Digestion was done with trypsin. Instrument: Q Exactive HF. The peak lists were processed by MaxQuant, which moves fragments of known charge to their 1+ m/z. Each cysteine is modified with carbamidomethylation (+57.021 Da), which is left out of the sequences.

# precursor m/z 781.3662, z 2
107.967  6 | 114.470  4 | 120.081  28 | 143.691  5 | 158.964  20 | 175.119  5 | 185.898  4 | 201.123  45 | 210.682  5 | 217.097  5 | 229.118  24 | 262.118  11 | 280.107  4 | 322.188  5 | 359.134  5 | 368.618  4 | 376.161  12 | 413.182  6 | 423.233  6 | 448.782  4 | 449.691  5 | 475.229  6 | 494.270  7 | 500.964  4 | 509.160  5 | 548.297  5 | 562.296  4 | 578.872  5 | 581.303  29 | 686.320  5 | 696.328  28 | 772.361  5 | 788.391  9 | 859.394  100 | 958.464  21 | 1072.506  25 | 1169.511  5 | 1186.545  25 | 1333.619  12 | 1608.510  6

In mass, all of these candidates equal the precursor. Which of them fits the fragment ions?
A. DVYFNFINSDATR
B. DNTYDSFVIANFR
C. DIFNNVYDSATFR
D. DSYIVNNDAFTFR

Option C: DIFNNVYDSATFR. Matches among the b and y ions: 1 for A, 2 for B, 12 for C and 3 for D.

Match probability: 0.99
Marked peaks: [(859.394, "y7+"), (201.123, "a2+"), (581.303, "y5+"), (120.081, "imm(F)"), (696.328, "y6+"), (1072.506, "y9+"), (1186.545, "y10+"), (229.118, "b2+"), (958.464, "y8+"), (1333.619, "y11+"), (376.161, "int. FNN"), (262.118, "int. FN"), (494.270, "y4+"), (423.233, "y3+"), (475.229, "int. FNNV"), (1169.511, "y10-NH3+"), (322.188, "y2+"), (686.320, "b6-NH3+"), (772.361, "precursor-H2O++"), (175.119, "y1+")]